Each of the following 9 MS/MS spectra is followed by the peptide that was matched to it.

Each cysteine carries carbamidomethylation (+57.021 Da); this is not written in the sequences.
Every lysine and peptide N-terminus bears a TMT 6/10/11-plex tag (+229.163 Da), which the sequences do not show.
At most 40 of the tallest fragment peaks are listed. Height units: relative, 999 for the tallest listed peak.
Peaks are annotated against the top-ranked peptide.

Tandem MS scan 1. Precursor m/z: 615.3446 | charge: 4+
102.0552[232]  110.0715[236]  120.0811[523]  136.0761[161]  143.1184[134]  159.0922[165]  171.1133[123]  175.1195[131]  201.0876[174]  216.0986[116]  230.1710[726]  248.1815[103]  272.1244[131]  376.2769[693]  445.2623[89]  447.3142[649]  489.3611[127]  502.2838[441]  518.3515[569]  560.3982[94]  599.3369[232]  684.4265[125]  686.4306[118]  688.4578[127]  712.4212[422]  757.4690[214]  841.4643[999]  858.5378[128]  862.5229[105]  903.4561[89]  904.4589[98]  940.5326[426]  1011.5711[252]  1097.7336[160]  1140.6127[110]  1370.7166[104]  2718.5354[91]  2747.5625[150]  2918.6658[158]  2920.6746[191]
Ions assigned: 376.2769 [y1 +K], 447.3142 [y2 +A], 518.3515 [y3 +A], 688.4578 [y5 +GL], 862.5229 [y7 +SS], 445.2623 [b2 +SQ], 502.2838 [b3 +G], 599.3369 [b4 +P], 712.4212 [b5 +L], 841.4643 [b6 +E], 940.5326 [b7 +V], 1011.5711 [b8 +A], 1140.6127 [b9 +E], 684.4265 [a5], 143.1184 [internal-VA-CO], 171.1133 [internal-VA], 201.0876 [internal-AE], 216.0986 [internal-SQ], 272.1244 [internal-AEA], 102.0552 [E immonium], 230.1710 [tag ion]
Possible sequences:
1) SQGPLEVAEAAVSQSSGLAAK, very strong
Modified residues: only the fixed ones
Calculated mass: 2457.3481 Da
Precursor mass error: +0.5 ppm

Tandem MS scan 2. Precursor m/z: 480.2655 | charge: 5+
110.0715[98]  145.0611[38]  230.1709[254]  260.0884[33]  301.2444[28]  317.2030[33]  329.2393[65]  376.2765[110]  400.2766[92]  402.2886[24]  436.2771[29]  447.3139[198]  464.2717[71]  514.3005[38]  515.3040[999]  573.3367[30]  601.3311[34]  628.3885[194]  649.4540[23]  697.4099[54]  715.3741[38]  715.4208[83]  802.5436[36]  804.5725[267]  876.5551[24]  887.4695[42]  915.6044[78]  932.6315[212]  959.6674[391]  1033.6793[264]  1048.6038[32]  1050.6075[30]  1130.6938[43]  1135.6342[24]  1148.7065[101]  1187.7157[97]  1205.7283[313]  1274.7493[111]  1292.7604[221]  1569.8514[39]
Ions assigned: 1569.8514 [y9], 317.2030 [b1 +S], 464.2717 [b2 +F], 601.3311 [b3 +H], 715.3741 [b4 +N], 436.2771 [a2], 573.3367 [a3], 110.0715 [H immonium], 230.1709 [tag ion]
Possible sequences:
1) SFHNLMMSDKKSER, strong
Modified residues: only the fixed ones
Calculated mass: 2396.2913 Da
Precursor mass error: -0.1 ppm

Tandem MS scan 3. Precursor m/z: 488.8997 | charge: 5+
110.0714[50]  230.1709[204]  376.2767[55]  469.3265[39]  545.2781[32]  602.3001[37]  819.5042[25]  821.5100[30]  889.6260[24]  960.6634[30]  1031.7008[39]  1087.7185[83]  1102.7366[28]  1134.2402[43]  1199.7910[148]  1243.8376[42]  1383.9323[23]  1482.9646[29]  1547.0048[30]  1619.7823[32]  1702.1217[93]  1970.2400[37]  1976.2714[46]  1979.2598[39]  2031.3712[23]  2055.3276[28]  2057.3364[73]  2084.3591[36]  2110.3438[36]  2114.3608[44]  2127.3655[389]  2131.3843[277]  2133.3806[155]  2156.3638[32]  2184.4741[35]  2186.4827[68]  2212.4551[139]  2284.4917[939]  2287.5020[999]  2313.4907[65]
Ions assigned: 376.2767 [y1 +K], 1702.1217 [y9], 545.2781 [b3 +AED], 602.3001 [b4 +G], 110.0714 [H immonium], 230.1709 [tag ion]
Possible sequences:
1) AEDGHAVAKKQLEK, strong
Modified residues: only the fixed ones
Calculated mass: 2439.4621 Da
Precursor mass error: +0.0 ppm

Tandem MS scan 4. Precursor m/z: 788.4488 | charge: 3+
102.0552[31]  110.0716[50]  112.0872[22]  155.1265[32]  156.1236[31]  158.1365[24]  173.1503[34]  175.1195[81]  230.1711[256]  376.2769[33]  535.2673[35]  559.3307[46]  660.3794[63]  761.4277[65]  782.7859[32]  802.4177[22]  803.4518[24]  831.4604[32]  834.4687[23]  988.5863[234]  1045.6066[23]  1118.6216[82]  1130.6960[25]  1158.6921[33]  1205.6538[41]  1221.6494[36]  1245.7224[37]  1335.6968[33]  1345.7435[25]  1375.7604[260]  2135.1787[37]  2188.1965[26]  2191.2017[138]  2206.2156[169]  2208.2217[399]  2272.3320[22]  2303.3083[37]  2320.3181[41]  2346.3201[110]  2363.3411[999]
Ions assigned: 175.1195 [y1 +R], 535.2673 [y4 +ISC], 1118.6216 [y7 +PKE], 1205.6538 [y8 +S], 1375.7604 [y10 +GL], 988.5863 [b5], 1045.6066 [b6 +G], 1158.6921 [b7 +L], 1245.7224 [b8 +S], 1130.6960 [a7], 2363.3411 [precursor], 102.0552 [E immonium], 112.0872 [R-NH3 immonium], 230.1711 [tag ion]
Possible sequences:
1) TGKQDGLSPKEISCR, strong
Modified residues: only the fixed ones
Calculated mass: 2362.3247 Da
Precursor mass error: -0.1 ppm

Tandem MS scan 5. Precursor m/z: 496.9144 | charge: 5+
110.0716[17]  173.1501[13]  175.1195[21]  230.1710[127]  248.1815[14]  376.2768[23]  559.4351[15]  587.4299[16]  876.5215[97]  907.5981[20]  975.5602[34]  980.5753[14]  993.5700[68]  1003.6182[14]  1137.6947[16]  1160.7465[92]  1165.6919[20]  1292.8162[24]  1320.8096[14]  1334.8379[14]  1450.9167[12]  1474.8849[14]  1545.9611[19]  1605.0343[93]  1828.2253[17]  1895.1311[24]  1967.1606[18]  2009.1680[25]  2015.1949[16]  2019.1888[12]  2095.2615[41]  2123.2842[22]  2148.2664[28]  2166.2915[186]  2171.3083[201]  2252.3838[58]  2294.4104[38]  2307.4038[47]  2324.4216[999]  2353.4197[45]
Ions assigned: 376.2768 [y1 +K], 907.5981 [y4 +SSK], 1160.7465 [y7 +PGV], 1605.0343 [y9 +SK], 587.4299 [b1 +K], 876.5215 [b4 +SSD], 1320.8096 [b6 +SK], 1474.8849 [b8 +PG], 559.4351 [a1], 1292.8162 [a6], 230.1710 [tag ion]
Possible sequences:
1) KSSDSKPGVSSKK, strong
Modified residues: only the fixed ones
Calculated mass: 2479.5348 Da
Precursor mass error: +0.3 ppm

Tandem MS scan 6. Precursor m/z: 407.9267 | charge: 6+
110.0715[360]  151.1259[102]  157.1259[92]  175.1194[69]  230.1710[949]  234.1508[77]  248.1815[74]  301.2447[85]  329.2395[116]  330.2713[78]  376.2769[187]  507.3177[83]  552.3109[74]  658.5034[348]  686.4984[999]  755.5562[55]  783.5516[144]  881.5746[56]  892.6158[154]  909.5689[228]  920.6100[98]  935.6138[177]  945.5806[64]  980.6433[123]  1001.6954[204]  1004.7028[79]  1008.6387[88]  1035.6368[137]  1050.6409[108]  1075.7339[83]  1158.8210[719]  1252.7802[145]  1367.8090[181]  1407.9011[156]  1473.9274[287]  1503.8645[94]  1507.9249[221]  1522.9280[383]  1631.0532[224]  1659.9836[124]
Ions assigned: 376.2769 [y1 +K], 507.3177 [y2 +M], 935.6138 [y4 +AK], 1050.6409 [y5 +D], 1407.9011 [y6 +K], 1522.9280 [y7 +D], 1659.9836 [y8 +H], 329.2395 [b1 +V], 686.4984 [b2 +K], 783.5516 [b3 +P], 920.6100 [b4 +H], 1035.6368 [b5 +D], 1507.9249 [b7 +KD], 301.2447 [a1], 658.5034 [a2], 755.5562 [a3], 892.6158 [a4], 110.0715 [H immonium], 230.1710 [tag ion]
Possible sequences:
1) VKPHDKDAKMK, very strong
Modified residues: only the fixed ones
Calculated mass: 2441.5167 Da
Precursor mass error: -0.0 ppm

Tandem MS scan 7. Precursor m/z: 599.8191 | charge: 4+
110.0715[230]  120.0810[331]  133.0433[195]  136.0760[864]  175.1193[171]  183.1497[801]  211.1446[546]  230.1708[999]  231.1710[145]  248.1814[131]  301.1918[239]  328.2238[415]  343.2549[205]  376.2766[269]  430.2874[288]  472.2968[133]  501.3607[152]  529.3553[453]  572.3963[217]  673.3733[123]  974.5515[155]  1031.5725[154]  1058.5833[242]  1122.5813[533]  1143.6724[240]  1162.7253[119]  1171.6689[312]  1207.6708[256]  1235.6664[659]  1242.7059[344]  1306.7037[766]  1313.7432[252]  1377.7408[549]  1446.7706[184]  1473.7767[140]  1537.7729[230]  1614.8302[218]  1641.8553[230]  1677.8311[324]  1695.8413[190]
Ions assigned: 231.1710 [y2 +LV], 328.2238 [y3 +P], 1122.5813 [b6], 1235.6664 [b7 +L], 1306.7037 [b8 +A], 1377.7408 [b9 +A], 1537.7729 [b10 +C], 1695.8413 [b12 +AS], 1058.5833 [b6-CH4SO], 1171.6689 [b7-CH4SO], 1242.7059 [b8-CH4SO], 1313.7432 [b9-CH4SO], 1473.7767 [b10-CH4SO], 1677.8311 [b12-H2O], 1207.6708 [a7], 133.0433 [C(cam) immonium], 136.0760 [Y immonium], 230.1708 [tag ion]
Possible sequences:
1) GKNM[+15.9949]CGLAACASYPIPLV, strong
Modified residues: oxidation on M4
Calculated mass: 2395.2468 Da
Precursor mass error: +0.2 ppm

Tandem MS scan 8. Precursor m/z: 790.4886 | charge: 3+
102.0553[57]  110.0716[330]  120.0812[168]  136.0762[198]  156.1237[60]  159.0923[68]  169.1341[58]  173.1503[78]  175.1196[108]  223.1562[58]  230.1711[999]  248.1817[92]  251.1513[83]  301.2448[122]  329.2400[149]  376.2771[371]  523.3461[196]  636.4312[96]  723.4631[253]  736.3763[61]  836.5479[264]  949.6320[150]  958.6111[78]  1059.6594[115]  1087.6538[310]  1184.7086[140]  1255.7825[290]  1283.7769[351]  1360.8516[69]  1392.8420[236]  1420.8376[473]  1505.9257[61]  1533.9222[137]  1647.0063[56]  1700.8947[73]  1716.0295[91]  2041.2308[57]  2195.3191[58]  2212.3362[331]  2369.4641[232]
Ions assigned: 376.2771 [y1 +K], 523.3461 [y2 +F], 636.4312 [y3 +L], 723.4631 [y4 +S], 836.5479 [y5 +L], 949.6320 [y6 +L], 2041.2308 [y14], 329.2400 [b1 +V], 958.6111 [b5], 1087.6538 [b6 +E], 1184.7086 [b7 +P], 1283.7769 [b8 +V], 1420.8376 [b9 +H], 1533.9222 [b10 +L], 1647.0063 [b11 +L], 1716.0295 [b12-H2O], 301.2448 [a1], 1059.6594 [a6], 1255.7825 [a8], 1392.8420 [a9], 1505.9257 [a10], 2369.4641 [precursor], 223.1562 [internal-HL-CO], 251.1513 [internal-HL], 102.0553 [E immonium], 110.0716 [H immonium], 120.0812 [F immonium], 230.1711 [tag ion]
Possible sequences:
1) VSQGKEPVHLLSLFK, very strong
Modified residues: only the fixed ones
Calculated mass: 2368.4451 Da
Precursor mass error: -0.5 ppm

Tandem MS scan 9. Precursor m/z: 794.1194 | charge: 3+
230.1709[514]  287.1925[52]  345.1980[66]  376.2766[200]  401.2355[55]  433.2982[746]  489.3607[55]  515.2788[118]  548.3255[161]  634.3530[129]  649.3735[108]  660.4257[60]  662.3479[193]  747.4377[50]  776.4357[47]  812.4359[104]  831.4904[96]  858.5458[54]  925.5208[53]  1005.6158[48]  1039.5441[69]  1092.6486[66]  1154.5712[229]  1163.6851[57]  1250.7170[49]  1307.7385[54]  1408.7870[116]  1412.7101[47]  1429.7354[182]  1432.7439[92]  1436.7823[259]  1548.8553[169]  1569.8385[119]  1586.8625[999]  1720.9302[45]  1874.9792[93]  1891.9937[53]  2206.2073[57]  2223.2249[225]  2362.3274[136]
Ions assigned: 376.2766 [y1 +K], 489.3607 [y2 +I], 660.4257 [y4 +GN], 831.4904 [y6 +GN], 345.1980 [b1 +D], 858.5458 [b4 +GVK], 1005.6158 [b5 +F], 1092.6486 [b6 +S], 1163.6851 [b7 +A], 1250.7170 [b8 +S], 1307.7385 [b9 +G], 1436.7823 [b10 +E], 1720.9302 [b13 +LGN], 1891.9937 [b15 +GN], 1874.9792 [b15-NH3], 1408.7870 [a10], 230.1709 [tag ion]
Possible sequences:
1) DGVKFSASGELGNGNIK, very strong
Modified residues: only the fixed ones
Calculated mass: 2379.3367 Da
Precursor mass error: -0.1 ppm

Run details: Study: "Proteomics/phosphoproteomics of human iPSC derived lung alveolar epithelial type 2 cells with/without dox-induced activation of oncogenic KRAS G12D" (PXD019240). Origin (species): Homo sapiens. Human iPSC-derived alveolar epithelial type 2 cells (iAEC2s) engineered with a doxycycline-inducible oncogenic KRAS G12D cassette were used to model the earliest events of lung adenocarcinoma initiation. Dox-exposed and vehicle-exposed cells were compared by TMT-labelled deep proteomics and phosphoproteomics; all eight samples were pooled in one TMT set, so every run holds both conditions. Digest: trypsin. Which instrument? Q Exactive HF-X. Fragment m/z values are singly charged equivalents where a charge could be assigned, and as recorded otherwise.